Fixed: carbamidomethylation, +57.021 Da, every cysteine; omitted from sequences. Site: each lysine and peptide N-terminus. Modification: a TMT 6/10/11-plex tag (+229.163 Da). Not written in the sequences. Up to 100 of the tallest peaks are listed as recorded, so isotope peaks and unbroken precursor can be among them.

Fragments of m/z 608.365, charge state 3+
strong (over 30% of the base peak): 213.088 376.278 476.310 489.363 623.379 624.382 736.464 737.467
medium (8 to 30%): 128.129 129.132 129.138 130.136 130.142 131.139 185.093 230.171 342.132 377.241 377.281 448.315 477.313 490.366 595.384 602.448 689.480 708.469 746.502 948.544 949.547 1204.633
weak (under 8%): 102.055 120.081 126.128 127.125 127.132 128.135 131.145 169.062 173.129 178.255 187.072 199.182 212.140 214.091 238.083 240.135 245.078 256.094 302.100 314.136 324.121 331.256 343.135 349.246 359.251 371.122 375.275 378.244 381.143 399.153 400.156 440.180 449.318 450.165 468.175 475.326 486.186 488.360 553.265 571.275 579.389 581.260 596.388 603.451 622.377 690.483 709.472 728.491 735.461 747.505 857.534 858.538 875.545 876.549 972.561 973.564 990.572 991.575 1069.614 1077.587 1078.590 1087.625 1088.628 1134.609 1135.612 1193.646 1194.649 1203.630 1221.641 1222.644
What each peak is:
y1 +K 376.278
y2 +I 489.363
y3 +L 602.448
y4 +S 689.480
y5 +G 746.502
y6 +E 875.545
y7 +D 990.572
y8 +P 1087.625
b1 +F 377.241
b2 +V 476.310
b3 +F 623.379
b4 +L 736.464
b6 +PD 948.544
b7 +E 1077.587
b8 +G 1134.609
b9 +S 1221.641
y1-NH3 359.251
y5-H2O 728.491
y6-H2O 857.534
y7-H2O 972.561
y8-H2O 1069.614
b9-H2O 1203.630
a1 349.246
a2 448.315
a3 595.384
a4 708.469
a9 1193.646
internal EG-H2O 169.062
internal PD-CO 185.093
internal EG 187.072
internal PD 213.088
internal DE 245.078
internal DEG 302.100
internal PDE-H2O 324.121
internal PDE 342.132
internal PDEG 399.153
internal PDEGS 486.186
imm. E 102.055
imm. F 120.081
intact tag 230.171
reporter ion 126.128
reporter ion 127.125
reporter ion 127.132
reporter ion 128.129
reporter ion 128.135
reporter ion 129.132
reporter ion 129.138
reporter ion 130.136
reporter ion 130.142
reporter ion 131.139
reporter ion 131.145
internal PD isotope 214.091
internal PDE isotope 343.135
y1 isotope 377.281
b1 isotope 378.244
internal PDEG isotope 400.156
a2 isotope 449.318
b2 isotope 477.313
y2 isotope 490.366
a3 isotope 596.388
y3 isotope 603.451
b3 isotope 624.382
y4 isotope 690.483
a4 isotope 709.472
b4 isotope 737.467
y5 isotope 747.505
y6-H2O isotope 858.538
y6 isotope 876.549
b6 isotope 949.547
y7-H2O isotope 973.564
y7 isotope 991.575
b7 isotope 1078.590
y8 isotope 1088.628
b8 isotope 1135.612
a9 isotope 1194.649
b9-H2O isotope 1204.633
b9 isotope 1222.644
First choice: FVFLPDEGSLIK
Reliability: 0.99
Also possible: n/a
PTMs: only the fixed ones
Elemental formula: C82[13C]8H141N15[15N]2O22
Monoisotopic mass: 1822.0646 Da
Explained intensity: 95%
Backbone bonds with an ion: 11 of 11
From protein: CheC, inhibitor of MCP methylation (Dhaf_4130, B8FTP7)
Protein positions: 180-191
Order not fixed by the main ion series: none

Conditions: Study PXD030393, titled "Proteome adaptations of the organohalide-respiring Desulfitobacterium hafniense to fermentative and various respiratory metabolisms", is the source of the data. Organism of origin: Desulfitobacterium hafniense DCB-2. Sample details: strain: DCB-2; material: cells; extract: OFF-Gel peptide fraction; fraction: 02. Proteins were subjected to digestion with trypsin. Acquired on Orbitrap Fusion Lumos with HCD.